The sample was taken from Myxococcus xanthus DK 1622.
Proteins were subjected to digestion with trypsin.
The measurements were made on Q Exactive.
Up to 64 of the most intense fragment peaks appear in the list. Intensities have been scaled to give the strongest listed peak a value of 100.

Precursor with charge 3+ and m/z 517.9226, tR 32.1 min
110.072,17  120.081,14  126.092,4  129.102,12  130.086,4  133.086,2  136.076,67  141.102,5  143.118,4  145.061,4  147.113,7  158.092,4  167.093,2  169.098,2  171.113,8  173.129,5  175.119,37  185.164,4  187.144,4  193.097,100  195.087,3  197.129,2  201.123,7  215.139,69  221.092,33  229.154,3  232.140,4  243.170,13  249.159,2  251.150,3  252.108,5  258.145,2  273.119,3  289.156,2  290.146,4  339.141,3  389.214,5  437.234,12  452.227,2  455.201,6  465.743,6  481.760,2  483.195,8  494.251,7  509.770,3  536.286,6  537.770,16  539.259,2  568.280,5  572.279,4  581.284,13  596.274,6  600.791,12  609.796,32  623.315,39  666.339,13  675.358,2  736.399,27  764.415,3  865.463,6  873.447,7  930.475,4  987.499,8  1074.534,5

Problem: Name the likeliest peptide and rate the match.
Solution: GYLGSSGGHLSFVDR
Confidence in the match: firm, 99%

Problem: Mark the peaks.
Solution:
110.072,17[imm. H]  120.081,14[imm. F]  126.092,4[?]  129.102,12[?]  130.086,4[?]  133.086,2[?]  136.076,67[imm. Y]  141.102,5[?]  143.118,4[LG-28 internal]  145.061,4[GS internal]  147.113,7[?]  158.092,4[y1-17]  167.093,2[GH-28 internal]  169.098,2[?]  171.113,8[LG internal]  173.129,5[LS-28 internal]  175.119,37[y1]  185.164,4[?]  187.144,4[?]  193.097,100[a2]  195.087,3[GH internal]  197.129,2[?]  201.123,7[LS internal]  215.139,69[?]  221.092,33[b2]  229.154,3[?]  232.140,4[?]  243.170,13[?]  249.159,2[?]  251.150,3[HL internal]  252.108,5[GGH internal]  258.145,2[LGS internal]  273.119,3[y2-17]  289.156,2[?]  290.146,4[y2]  339.141,3[SGGH internal]  389.214,5[y3]  437.234,12[y7(2+)]  452.227,2[?]  455.201,6[?]  465.743,6[y8(2+)]  481.760,2[?]  483.195,8[?]  494.251,7[y9(2+)]  509.770,3[?]  536.286,6[y4]  537.770,16[y10(2+)]  539.259,2[?]  568.280,5[?]  572.279,4[y11-18(2+)]  581.284,13[y11(2+)]  596.274,6[?]  600.791,12[y12-18(2+)]  609.796,32[y12(2+)]  623.315,39[y5]  666.339,13[y13(2+)]  675.358,2[?]  736.399,27[y6]  764.415,3[?]  865.463,6[?]  873.447,7[?]  930.475,4[y8]  987.499,8[y9]  1074.534,5[y10]

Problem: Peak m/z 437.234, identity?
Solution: That's y7(2+) at m/z 437.234, in other words the last 7 residues (HLSFVDR), charge 2+.

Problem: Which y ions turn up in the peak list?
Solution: y1, y2, y3, y4, y5, y6, y7, y8, y9, y10, y11, y12 and y13.